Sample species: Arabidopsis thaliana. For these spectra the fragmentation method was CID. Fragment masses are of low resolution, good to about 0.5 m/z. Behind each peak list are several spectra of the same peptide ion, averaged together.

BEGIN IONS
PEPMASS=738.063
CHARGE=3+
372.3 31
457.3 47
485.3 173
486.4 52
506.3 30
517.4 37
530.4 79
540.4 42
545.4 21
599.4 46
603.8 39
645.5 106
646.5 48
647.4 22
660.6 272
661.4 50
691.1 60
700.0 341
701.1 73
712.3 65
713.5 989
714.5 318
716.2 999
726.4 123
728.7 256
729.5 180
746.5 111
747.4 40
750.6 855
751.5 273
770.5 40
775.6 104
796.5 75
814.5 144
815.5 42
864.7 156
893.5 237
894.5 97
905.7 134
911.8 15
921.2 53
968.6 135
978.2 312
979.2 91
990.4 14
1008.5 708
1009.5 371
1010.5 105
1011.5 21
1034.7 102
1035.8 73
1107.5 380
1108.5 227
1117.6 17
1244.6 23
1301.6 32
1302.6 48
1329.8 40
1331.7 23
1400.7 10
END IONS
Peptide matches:
1. [iTRAQ4plex]-INIIDTPGHVDFTLEVER	very high, 99%
Modifications: an iTRAQ 4-plex tag on the N-terminus
Elemental formula: C96[13C]3H158N25[15N]O31
Monoisotopic mass: 2211.1657 Da
Share of listed intensity explained: 68%
Backbone bonds with an ion: 13 of 17
Protein match: Elongation factor G, chloroplastic (CPEFG, Q9SI75)
Location: 163-180
Organism: Arabidopsis thaliana
Peak annotations:
- b2+, 372.3
- a3+, 457.3
- b3+, 485.3
- b3+ iso1, 486.4
- y5+, 645.5
- y5+ iso1, 646.5
- b11++, 660.6
- y12++, 700.0
- b5+, 713.5
- b5+ iso1, 714.5
- y6+, 746.5
- y6+ iso1, 747.4
- y13++, 750.6
- b13-H2O++, 775.6
- b6-H2O+, 796.5
- b6+, 814.5
- b6+ iso1, 815.5
- y15++, 864.7
- y7+, 893.5
- b15++, 905.7
- y16++, 921.2
- b8+, 968.6
- y17++, 978.2
- y8+, 1008.5
- y8+ iso1, 1009.5
- y9+, 1107.5
- y9+ iso1, 1108.5
- y10+, 1244.6
- y11+, 1301.6